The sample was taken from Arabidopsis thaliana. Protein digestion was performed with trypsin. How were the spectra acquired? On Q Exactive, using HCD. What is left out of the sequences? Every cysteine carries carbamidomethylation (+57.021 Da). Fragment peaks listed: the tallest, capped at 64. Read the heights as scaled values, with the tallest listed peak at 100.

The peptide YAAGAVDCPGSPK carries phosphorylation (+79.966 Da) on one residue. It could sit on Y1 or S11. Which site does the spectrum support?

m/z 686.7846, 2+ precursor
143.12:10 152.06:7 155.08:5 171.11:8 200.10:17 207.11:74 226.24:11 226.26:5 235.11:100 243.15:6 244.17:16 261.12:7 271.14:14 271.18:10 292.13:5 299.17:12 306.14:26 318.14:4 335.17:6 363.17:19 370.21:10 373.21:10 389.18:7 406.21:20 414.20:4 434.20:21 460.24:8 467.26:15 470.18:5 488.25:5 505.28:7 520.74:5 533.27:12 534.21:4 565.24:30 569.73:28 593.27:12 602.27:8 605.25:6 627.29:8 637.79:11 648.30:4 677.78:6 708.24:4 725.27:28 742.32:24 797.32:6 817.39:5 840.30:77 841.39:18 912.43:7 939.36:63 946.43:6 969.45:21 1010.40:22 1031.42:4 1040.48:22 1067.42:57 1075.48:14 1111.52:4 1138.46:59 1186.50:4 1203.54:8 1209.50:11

The observation of b2+ at 235.11, y7+ at 840.30 and y8+ at 939.36 is consistent with S11 and inconsistent with Y1. The site is S11, that is, YAAGAVDCPGS[+79.9663]PK.

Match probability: 0.99
Ion assignments:
155.08  internal PG
200.10  internal AAG
207.11  a2+
235.11  b2+
244.17  y2+
271.14  internal AAGA
306.14  b3+
335.17  a4+
363.17  b4+
370.21  y4-H3PO4+
406.21  a5+
434.20  b5+
467.26  y5-H3PO4+
470.18  y8++
505.28  a6+
520.74  y11-H3PO4++
533.27  b6+
534.21  y10++
565.24  y5+
569.73  y11++
605.25  y12++
627.29  y6-H3PO4+
637.79  precursor-H3PO4++
648.30  b7+
677.78  precursor-H2O++
708.24  y6-NH3+
725.27  y6+
742.32  y7-H3PO4+
840.30  y7+
841.39  y8-H3PO4+
912.43  y9-H3PO4+
939.36  y8+
969.45  y10-H3PO4+
1010.40  y9+
1031.42  b11-H3PO4+
1040.48  y11-H3PO4+
1067.42  y10+
1111.52  y12-H3PO4+
1138.46  y11+
1209.50  y12+
Apparently also in the isolation window: AVQEEDELSPEK/2 at m/z 687.33, with b2+ 171.11, b3+ 299.17, y3+ 373.21, y4+ 460.24, y7+ 817.39, y8+ 946.43, y9+ 1075.48, y10+ 1203.54